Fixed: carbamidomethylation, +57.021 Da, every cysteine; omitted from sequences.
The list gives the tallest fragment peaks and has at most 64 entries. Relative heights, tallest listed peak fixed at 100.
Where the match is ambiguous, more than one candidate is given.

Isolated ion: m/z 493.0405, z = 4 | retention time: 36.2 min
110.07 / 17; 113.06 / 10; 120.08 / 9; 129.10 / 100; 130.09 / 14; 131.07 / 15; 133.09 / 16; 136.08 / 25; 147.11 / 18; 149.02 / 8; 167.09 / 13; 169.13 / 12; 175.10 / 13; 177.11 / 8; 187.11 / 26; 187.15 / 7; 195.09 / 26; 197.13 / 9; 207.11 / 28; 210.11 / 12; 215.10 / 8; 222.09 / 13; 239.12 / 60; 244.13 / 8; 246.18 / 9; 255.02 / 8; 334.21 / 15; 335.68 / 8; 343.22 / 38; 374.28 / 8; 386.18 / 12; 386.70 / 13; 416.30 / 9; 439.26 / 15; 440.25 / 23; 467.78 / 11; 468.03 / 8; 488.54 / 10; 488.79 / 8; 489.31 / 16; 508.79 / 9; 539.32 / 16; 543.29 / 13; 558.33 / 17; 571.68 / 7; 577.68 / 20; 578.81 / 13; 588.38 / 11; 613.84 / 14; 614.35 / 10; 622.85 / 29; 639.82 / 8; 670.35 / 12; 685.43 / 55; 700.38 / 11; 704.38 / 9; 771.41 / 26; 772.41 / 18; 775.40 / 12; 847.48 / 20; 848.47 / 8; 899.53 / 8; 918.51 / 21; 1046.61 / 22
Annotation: 110.07 = imm. H, 120.08 = imm. F, 129.10 = y1-H2O, 130.09 = y1-NH3, 147.11 = y1, 239.12 = b2, 246.18 = y2, 334.21 = y6-H2O++, 343.22 = y6++, 374.28 = y3, 386.18 = b3, 440.25 = int KPVD, 467.78 = y16++++, 468.03 = y16++++ M+1, 488.54 = precursor-H2O++++, 488.79 = precursor-H2O++++ M+1, 489.31 = y4, 539.32 = int PVDKV, 543.29 = b9++, 577.68 = y15+++, 578.81 = b10++, 588.38 = y5, 685.43 = y6
Best candidate: THFTVRLTEAKPVDKVK
Match probability: 99%
Modifications: none
Formula: C89H149N25O25
Error: +8.7 ppm
Explained intensity: 47%
Cleavages seen: 11 of 16
From protein: Large ribosomal subunit protein bL12m (MRPL12, P52815)
Species: Homo sapiens
Measured neutral mass: 1968.133 Da

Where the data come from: Sample species: Homo sapiens. The peptides result from digestion with trypsin. The peptide ions were fragmented by HCD.